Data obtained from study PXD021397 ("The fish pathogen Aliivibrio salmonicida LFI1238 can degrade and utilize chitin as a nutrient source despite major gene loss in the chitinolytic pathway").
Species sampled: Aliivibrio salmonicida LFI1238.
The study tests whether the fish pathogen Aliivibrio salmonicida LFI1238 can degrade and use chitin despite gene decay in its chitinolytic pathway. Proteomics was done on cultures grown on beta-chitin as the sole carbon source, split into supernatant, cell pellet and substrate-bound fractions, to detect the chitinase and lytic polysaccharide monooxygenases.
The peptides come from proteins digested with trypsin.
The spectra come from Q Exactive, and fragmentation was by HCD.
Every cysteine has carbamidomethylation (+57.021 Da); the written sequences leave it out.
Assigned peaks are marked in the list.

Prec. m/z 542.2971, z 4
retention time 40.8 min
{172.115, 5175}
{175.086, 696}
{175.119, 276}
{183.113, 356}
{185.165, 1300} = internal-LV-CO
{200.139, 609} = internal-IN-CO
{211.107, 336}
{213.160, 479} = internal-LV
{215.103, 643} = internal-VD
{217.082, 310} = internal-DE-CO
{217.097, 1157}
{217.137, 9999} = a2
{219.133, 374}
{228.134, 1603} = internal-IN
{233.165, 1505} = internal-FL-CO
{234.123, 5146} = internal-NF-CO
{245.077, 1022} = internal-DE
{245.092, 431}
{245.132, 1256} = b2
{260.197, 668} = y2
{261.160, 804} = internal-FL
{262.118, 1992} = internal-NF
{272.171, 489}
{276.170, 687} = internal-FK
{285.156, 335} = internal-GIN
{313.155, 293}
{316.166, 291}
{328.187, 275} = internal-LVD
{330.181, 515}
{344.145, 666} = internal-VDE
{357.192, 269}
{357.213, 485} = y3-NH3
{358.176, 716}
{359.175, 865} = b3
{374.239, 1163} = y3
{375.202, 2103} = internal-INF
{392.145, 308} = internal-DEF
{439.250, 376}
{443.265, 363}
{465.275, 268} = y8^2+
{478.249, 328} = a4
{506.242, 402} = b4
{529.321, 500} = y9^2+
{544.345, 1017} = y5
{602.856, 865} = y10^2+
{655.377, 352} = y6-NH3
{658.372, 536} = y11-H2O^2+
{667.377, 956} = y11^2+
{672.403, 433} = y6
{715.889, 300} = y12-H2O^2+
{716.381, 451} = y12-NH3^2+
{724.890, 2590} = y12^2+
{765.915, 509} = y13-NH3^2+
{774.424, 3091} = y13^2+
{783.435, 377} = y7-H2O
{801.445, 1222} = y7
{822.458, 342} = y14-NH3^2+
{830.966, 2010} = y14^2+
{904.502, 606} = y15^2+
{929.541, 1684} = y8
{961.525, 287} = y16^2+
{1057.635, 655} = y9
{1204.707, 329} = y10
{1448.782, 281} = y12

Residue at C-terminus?
Lysine [K].

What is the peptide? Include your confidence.
MINFLVDEFKKEQGINLK, 0.99